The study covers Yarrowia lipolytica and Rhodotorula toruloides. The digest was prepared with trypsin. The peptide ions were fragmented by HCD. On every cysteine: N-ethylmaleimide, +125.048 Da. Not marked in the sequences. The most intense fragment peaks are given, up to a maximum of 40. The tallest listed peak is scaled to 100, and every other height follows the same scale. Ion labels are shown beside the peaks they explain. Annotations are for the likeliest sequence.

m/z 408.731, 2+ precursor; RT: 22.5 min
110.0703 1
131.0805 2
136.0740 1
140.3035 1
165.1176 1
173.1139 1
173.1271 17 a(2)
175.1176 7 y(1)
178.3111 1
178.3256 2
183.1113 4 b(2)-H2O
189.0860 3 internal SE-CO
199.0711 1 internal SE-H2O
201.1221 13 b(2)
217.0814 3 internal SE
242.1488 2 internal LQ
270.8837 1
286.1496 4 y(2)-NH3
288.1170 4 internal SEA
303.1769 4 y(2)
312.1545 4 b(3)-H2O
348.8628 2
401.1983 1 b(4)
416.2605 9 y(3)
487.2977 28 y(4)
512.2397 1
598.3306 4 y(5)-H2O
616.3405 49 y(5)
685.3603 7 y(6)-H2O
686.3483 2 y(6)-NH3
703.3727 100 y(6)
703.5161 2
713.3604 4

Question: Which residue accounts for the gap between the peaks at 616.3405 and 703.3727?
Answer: gap=87.0322; residue=serine (S); residue mass=87.0320

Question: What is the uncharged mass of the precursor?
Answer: With 1.00728 as the proton mass, (m/z − 1.00728) × 2 = 815.447 Da.

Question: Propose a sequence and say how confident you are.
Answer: ISEALQR - 0.99

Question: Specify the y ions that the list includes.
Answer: y1, y2, y3, y4, y5 and y6.

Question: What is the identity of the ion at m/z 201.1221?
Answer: What appears at m/z 201.1221 is b(2), namely the first 2 residues (IS), charge 1+.

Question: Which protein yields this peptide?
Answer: RHTO0S16e02696g1_1 (RHTO0S_16e02696g, A0A061BJS7, Rhodotorula toruloides), residues 508 to 514; the same sequence is also encoded elsewhere (other genes: 2).

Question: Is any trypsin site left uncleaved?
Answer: No.